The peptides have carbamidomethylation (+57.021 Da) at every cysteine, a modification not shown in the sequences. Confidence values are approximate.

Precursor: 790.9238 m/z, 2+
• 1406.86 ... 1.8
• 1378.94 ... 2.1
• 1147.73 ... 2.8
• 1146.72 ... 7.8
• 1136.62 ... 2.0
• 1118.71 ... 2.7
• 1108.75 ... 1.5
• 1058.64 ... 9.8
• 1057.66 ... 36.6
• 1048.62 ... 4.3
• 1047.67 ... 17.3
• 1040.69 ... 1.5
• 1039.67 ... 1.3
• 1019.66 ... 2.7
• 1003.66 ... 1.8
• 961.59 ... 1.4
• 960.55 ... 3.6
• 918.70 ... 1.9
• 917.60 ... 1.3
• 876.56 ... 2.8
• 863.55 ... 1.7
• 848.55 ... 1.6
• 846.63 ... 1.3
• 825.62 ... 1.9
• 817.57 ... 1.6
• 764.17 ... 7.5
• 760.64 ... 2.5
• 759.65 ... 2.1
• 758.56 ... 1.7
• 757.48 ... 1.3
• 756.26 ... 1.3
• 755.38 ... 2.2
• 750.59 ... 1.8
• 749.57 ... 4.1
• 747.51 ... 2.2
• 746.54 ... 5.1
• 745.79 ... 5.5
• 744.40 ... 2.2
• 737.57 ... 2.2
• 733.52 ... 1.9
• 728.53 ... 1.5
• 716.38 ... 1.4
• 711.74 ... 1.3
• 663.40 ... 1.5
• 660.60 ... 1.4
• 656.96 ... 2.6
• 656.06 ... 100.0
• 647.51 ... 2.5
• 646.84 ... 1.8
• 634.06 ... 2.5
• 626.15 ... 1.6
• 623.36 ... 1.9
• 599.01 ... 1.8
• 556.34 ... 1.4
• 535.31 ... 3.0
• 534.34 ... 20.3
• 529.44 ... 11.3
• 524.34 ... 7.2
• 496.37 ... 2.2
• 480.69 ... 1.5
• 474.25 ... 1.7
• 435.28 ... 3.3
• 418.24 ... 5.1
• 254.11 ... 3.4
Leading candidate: [Formyl]-LEPRPPVTEVPYR
Est. probability: 85%
Other contenders: -
Mods: formylation on the N-terminus | Molecular formula: C72H113N19O21 | Share of listed intensity explained: 74% | Backbone bonds with an ion: 6 of 12 | Measured neutral mass: 1579.833 Da | Order not shown by the fragments: L1-E2, P3-R4, P6-T8, P11-R13
Identified fragments:
656.06 → y11(2+)
1057.66 → y9
534.34 → y4
1047.67 → b9
529.44 → y9(2+)
1058.64 → y9+i
1146.72 → b10
524.34 → b4
418.24 → y3-17
746.54 → y6-18
1048.62 → b9+i
960.55 → y8
254.11 → b2-17
435.28 → y3
535.31 → y4+i
1147.73 → b10+i
1019.66 → a9
1118.71 → a10
496.37 → a4
663.40 → y5
961.59 → y8+i

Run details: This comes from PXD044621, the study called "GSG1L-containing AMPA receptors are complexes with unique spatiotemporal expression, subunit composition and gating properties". Sample: Rattus norvegicus. Sample details: material: brain membranes; extract: affinity purified protein complexes, in-gel tryptic digest. The proteins had been digested by trypsin. Mass spectrometer: LTQ Orbitrap Elite. The fragment scans are low resolution (about ±0.5 m/z).